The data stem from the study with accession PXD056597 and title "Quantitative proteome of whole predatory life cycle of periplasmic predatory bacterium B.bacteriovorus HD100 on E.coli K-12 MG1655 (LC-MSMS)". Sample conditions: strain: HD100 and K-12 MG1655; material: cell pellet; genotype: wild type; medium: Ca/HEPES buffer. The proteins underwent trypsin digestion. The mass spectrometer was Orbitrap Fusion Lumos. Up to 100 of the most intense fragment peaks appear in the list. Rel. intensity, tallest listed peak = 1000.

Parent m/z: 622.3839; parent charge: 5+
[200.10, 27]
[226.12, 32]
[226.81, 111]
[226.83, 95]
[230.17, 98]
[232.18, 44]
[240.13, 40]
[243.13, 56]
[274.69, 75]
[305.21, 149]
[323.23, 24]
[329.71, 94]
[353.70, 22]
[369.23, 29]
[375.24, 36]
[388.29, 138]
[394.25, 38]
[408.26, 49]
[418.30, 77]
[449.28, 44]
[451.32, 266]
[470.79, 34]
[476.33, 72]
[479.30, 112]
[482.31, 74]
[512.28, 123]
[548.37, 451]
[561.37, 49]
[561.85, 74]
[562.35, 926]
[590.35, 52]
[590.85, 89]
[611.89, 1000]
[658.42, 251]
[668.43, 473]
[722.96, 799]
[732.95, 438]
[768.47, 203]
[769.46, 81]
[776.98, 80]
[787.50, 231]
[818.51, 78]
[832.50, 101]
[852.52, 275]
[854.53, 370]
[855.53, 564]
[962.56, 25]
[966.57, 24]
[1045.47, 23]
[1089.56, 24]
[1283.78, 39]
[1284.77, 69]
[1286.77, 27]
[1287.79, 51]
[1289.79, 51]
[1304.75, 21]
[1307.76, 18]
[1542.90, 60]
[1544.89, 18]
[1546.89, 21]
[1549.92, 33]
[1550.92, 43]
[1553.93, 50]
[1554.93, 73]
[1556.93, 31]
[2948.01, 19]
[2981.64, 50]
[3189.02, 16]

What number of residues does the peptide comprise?
19 residues in total.

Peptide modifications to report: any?
Yes, a TMTpro tag on the N-terminus, a TMTpro tag on K3, a TMTpro tag on K14 and a TMTpro tag on K19.

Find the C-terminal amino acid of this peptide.
Lysine, i.e. K.

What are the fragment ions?
y1 at 451.32 | y2 at 548.37 | y2^2+ at 274.69 | y5 at 787.50 | y5^2+ at 394.25 | y9^2+ at 722.96 | y9^3+ at 482.31 | b1 at 418.30 | b3^2+ at 476.33 | b5^2+ at 562.35 | b6^2+ at 611.89 | b7^2+ at 668.43 | b8^2+ at 732.95 | b9^2+ at 768.47 | b10^2+ at 832.50 | y17-NH3^2+ at 1286.77 | internal AQ at 200.10 | internal QP at 226.12 | internal PAA at 240.13 | internal LE at 243.13 | internal GAK[TMTpro] at 561.37 | internal PGAK[TMTpro] at 658.42 | tag ion at 305.21

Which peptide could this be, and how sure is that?
[TMTpro]-LTK[TMTpro]GDVLEAQPGAK[TMTpro]PAAPK[TMTpro] - high, 99%